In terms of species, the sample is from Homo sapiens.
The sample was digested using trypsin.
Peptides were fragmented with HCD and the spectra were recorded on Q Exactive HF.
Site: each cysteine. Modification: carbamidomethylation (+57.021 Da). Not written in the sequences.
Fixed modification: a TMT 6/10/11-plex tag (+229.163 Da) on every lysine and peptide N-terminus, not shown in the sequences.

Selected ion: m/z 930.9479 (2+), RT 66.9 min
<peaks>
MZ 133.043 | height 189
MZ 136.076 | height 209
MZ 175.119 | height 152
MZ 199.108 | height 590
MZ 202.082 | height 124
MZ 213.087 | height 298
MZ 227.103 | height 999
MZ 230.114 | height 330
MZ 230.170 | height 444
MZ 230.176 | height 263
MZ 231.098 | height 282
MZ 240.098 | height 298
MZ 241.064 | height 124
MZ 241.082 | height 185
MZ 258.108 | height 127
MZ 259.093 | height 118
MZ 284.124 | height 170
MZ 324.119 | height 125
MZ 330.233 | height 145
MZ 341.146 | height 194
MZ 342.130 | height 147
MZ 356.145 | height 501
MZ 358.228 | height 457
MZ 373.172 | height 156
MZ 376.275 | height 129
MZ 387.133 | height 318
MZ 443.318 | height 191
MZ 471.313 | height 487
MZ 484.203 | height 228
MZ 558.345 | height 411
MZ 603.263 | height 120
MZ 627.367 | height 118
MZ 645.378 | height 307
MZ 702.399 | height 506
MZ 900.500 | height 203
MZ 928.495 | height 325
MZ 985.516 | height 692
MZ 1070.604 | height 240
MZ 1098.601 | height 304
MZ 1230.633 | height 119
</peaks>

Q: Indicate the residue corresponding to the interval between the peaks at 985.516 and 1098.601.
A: Observed 113.085, residue mass 113.084, matched to leucine or isoleucine (L/I).

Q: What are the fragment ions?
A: y5 = 603.263 | b2 = 358.228 | b3 = 471.313 | b4 = 558.345 | b5 = 645.378 | b6 = 702.399 | b8 = 928.495 | b9 = 985.516 | b10 = 1098.601 | y2-H2O = 230.114 | y2-NH3 = 231.098 | b5-H2O = 627.367 | a2 = 330.233 | a3 = 443.318 | a8 = 900.500 | a10 = 1070.604 | int PE-CO = 199.108 | int PE = 227.103 | int EQ-H2O = 240.098 | int EE-H2O = 241.082 | int EQ = 258.108 | int EE = 259.093 | int GPE = 284.124 | int GPEG = 341.146 | int PEE = 356.145 | int CPE = 387.133 | int PEEQ = 484.203 | immonium C(cam) = 133.043 | cleaved tag = 230.170

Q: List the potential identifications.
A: {"GALSSGPEGLCPEEQT": "99%"}

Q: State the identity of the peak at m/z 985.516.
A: m/z 985.516 is due to b9, that is, the first 9 residues (GALSSGPEG), charge 1+.

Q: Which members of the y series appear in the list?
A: y5.

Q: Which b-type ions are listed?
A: b2, b3, b4, b5, b6, b8, b9 and b10.